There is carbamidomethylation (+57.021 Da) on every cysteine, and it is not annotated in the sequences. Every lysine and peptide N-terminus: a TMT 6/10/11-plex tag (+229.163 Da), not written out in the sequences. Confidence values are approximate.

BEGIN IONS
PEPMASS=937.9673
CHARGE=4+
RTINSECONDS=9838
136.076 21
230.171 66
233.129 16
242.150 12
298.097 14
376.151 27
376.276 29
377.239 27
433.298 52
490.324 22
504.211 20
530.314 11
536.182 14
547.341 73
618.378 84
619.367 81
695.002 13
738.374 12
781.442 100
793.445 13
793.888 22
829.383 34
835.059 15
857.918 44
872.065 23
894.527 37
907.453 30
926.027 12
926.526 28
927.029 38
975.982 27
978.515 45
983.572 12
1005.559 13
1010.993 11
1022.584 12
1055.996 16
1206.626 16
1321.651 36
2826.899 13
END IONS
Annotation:
376.276: y1
433.298: y2
547.341: y3
618.378: y4
781.442: y5
894.527: y6
1022.584: y7
377.239: b1
490.324: b2
619.367: b3
978.515: b6
1206.626: b8
1321.651: b9
793.888: b11(2+)
857.918: b12(2+)
907.453: b13(2+)
975.982: b14(2+)
1055.996: b15(2+)
829.383: b18(3+)
872.065: b19(3+)
530.314: y3-NH3
1005.559: y7-NH3
242.150: int(QL)
298.097: int(HC)
376.151: int(PYD)
504.211: int(PYDQ)
536.182: int(CPYD)
136.076: imm Y
230.171: intact tag
Possible peptides:
1. FLEPFDIDDHQQVHCPYDQLQIYANGK | 0.99
Modifications: only the fixed ones; Chemical formula: C164[13C]8H252N40[15N]2O50S; Backbone bonds with an ion: 20 of 26; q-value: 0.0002; Taxon: Homo sapiens; Measured neutral mass: 3747.840 Da

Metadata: The sample comes from Homo sapiens. Sample conditions: material: lung tissue; clinical group: never-smoker lung adenocarcinoma without EGFR or ALK alteration; extract: tryptic peptides, high-pH reversed-phase fraction, global proteome; fraction: 16. Enzyme: trypsin. MS/MS on Q Exactive, fragmentation by HCD.